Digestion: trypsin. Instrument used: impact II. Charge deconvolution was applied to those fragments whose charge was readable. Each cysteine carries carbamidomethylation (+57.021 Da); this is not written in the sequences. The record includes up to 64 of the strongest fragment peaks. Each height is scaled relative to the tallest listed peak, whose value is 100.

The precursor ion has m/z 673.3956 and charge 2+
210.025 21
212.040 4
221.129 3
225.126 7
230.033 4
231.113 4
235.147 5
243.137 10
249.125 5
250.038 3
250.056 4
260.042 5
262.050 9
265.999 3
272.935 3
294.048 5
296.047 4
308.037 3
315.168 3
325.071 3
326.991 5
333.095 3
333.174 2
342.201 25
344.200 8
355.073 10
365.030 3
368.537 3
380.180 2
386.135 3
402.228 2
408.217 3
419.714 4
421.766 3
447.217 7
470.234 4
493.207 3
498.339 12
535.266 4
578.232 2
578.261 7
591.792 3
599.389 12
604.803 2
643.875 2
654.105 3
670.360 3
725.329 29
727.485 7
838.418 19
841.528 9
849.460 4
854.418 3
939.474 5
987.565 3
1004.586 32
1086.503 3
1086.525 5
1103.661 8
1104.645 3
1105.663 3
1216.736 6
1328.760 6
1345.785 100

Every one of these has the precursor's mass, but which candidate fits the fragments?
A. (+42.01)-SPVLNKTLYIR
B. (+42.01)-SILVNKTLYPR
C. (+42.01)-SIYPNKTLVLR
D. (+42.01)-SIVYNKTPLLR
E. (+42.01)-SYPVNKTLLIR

Answer D: (+42.01)-SIVYNKTPLLR. Matched b and y ions per candidate: 1 for A, 3 for B, 3 for C, 9 for D and 1 for E.

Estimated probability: 99%
Interpreted peaks: b2-H2O+ at 225.13; b2+ at 243.14; b3+ at 342.20; y4+ at 498.34; y5+ at 599.39; y6+ at 727.49; y7+ at 841.53; y8-NH3+ at 987.57; y8+ at 1004.59; y9+ at 1103.66; y10+ at 1216.74; parent+ at 1345.79